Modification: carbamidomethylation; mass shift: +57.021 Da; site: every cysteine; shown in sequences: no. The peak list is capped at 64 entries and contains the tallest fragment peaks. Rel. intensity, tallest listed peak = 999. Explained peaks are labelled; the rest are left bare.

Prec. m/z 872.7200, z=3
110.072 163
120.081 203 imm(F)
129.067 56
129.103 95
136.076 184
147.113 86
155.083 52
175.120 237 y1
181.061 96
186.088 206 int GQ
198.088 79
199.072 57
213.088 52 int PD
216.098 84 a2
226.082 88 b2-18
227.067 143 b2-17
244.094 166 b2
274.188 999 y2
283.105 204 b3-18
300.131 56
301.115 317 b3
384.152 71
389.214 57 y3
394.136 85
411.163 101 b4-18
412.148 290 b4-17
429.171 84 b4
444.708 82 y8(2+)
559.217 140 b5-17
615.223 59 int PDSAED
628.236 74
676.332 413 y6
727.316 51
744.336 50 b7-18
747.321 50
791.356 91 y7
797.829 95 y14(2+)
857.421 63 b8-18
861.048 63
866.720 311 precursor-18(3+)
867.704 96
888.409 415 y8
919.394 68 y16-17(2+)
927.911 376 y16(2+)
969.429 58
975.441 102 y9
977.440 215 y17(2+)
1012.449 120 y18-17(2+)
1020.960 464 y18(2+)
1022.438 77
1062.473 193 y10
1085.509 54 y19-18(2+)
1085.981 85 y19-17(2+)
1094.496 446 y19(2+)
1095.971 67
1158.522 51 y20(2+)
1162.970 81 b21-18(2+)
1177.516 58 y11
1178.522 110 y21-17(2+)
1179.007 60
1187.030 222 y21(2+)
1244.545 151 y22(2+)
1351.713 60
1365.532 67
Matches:
1. QDGQFSVLFT[+27.9949]KCDSSPDSAEDVR [30%]
2. QDGQFSVLFTKCDS[+27.9949]SPDSAEDVR [15%]
Neutral mass: 2615.138 Da

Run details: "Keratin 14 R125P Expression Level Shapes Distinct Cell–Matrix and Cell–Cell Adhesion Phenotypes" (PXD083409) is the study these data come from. The origin of the sample is Homo sapiens. For digestion, trypsin was used. Instrument = Q Exactive HF.